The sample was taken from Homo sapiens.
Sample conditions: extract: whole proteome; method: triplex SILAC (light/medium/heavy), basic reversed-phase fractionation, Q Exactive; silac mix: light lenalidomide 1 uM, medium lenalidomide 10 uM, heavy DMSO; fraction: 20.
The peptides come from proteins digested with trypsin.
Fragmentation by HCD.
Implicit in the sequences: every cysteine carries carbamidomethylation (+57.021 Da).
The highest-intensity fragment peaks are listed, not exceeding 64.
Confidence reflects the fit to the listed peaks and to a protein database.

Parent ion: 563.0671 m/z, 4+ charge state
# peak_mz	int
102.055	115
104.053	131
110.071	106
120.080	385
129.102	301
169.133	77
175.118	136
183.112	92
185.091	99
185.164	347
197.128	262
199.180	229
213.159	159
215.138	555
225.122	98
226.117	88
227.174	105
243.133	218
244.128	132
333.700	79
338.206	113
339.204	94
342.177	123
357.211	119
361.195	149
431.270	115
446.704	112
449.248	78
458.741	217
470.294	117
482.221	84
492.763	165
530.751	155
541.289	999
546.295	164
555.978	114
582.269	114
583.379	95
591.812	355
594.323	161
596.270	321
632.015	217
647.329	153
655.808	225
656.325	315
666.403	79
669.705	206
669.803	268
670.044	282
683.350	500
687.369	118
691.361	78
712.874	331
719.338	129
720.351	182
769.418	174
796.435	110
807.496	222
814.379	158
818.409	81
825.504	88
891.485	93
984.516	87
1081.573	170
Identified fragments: 175.118: y1, 431.270: y3, 546.295: y4, 683.350: y5, 796.435: y6, 449.248: y7²⁺, 984.516: y8, 492.763: y8²⁺, 1081.573: y9, 541.289: y9²⁺, 361.195: y9³⁺, 591.812: y10²⁺, 712.874: y12²⁺, 769.418: y13²⁺, 555.978: y14³⁺, 594.323: y15³⁺, 632.015: y16³⁺, 669.705: y17³⁺, 243.133: b2, 825.504: b7, 647.329: y11-H2O²⁺, 225.122: b2-H2O, 338.206: b3-H2O, 807.496: b7-H2O, 102.055: a1, 215.138: a2, 185.091: internal PS, 199.180: internal LL-CO, 227.174: internal LL, 244.128: internal DK, 357.211: internal LDK, 470.294: internal LLDK, 110.071: imm(H), 670.044: y17³⁺+i
Proposed peptide: ELLLDKLLETPSTLHDQKR (99%)
PTMs: none; Elemental formula: C99H169N27O32; Calculated mass: 2248.2427 Da; Mass error: -1.5 ppm; Share of listed intensity explained: 58%; Protein match: Exocyst complex component 2 (EXOC2, Q96KP1); Protein positions: 337-355; Neutral mass: 2248.239 Da; Residues whose order the peaks leave open: E1-L2, L8-E9, Q17-K18